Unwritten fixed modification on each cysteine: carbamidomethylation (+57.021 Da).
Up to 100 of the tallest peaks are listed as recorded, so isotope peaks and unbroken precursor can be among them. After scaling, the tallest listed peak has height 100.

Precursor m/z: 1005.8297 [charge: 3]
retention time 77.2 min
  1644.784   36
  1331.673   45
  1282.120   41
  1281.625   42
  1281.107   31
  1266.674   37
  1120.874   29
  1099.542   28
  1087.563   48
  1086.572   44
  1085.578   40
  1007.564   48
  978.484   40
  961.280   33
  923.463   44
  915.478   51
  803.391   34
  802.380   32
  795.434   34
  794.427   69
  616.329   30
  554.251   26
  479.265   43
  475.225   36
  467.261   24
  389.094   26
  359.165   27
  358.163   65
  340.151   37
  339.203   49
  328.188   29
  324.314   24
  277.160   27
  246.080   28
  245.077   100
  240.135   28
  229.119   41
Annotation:
ion	m/z
y4	479.265
y4 2+	240.135
y5 +H	616.329
y7 +DA	802.380
y8 +I	915.478
y10 +GL	1085.578
b2 +ED	245.077
b3 +L	358.163
y2-NH3	277.160
b3-H2O	340.151
b5-H2O	554.251
int. DLV	328.188
b2 isotope	246.080
b3 isotope	359.165
Candidates, best first:
  EDLVDMFIVHTMEEIQGLIDAHGQFK, 90%
Formula: C134H207N33O42S2; Calculated mass: 3014.4518 Da; Error: +5.1 ppm; Explained intensity: 39%; Bond coverage: 7 of 25; Precursor neutral mass: 3014.467 Da

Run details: Protein digestion was performed with trypsin. The instrument used was Q Exactive HF.